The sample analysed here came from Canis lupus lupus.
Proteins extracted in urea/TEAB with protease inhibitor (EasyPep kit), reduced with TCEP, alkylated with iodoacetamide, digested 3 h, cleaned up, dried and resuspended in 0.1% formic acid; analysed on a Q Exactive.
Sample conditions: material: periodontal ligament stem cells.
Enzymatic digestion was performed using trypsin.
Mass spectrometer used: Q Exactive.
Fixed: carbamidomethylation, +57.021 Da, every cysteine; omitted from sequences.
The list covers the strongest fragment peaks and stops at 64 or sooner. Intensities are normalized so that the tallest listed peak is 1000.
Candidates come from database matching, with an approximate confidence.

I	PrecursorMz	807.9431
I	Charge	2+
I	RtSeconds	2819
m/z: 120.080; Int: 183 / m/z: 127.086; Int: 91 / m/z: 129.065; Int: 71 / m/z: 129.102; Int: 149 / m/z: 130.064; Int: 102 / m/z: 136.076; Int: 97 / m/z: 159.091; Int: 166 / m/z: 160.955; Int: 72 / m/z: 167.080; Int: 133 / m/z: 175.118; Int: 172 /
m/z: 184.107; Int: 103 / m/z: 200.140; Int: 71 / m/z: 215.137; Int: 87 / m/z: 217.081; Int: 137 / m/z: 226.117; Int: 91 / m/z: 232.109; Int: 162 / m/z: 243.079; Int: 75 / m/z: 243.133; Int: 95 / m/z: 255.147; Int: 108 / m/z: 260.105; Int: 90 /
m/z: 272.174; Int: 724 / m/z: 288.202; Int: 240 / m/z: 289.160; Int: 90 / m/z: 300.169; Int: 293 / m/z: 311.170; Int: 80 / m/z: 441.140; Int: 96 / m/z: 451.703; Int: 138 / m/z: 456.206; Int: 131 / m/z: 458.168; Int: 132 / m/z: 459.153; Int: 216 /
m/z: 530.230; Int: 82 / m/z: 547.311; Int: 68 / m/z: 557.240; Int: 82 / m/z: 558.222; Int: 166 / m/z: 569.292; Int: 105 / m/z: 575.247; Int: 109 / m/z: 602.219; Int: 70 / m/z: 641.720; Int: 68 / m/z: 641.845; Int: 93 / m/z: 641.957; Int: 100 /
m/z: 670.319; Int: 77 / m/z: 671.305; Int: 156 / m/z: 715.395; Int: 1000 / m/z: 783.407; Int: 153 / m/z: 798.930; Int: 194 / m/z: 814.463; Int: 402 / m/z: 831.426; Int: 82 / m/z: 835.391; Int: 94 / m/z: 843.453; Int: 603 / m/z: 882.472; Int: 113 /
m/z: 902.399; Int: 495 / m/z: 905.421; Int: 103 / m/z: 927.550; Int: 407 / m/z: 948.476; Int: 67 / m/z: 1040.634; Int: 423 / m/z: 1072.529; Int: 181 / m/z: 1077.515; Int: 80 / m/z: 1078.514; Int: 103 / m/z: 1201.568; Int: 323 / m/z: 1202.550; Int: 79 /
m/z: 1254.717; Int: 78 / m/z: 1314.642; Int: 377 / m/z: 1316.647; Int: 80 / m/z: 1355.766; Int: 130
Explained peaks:
- 547.311: y5
- 715.395: y7 +PA
- 814.463: y8 +V
- 927.550: y9 +L
- 1040.634: y10 +L
- 1254.717: y12 +DV
- 1355.766: y13 +T
- 260.105: b2 +QM
- 575.247: b5 +TDV
- 129.102: y1-H2O
- 243.079: b2-NH3
- 458.168: b4-H2O
- 459.153: b4-NH3
- 557.240: b5-H2O
- 558.222: b5-NH3
- 670.319: b6-H2O
- 671.305: b6-NH3
- 783.407: b7-H2O
- 882.472: b8-H2O
- 232.109: a2
- 798.930: prec-H2O^2
- 456.206: int PATDA
- 569.292: int PATDAL
First choice: QMTDVLLVPATDALK
Confidence: very high
Other possibilities: n/a
PTMs: none
Calculated monoisotopic mass: 1613.8698 Da
Precursor error: +1.1 ppm
Cleavages seen: 7 of 14
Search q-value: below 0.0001
Source protein: Nuclear pore complex protein Nup93 (NUP93, A0A8C0M599)
Position in protein: 335-349
Organism: Canis lupus
Observed mass: 1613.872 Da
Looks chimeric with: WILENDPTELDLR [z=2] - y1 175.118, y2 288.202, b2 300.169, y7 843.453, y9 1072.529, y10 1201.568, y11 1314.642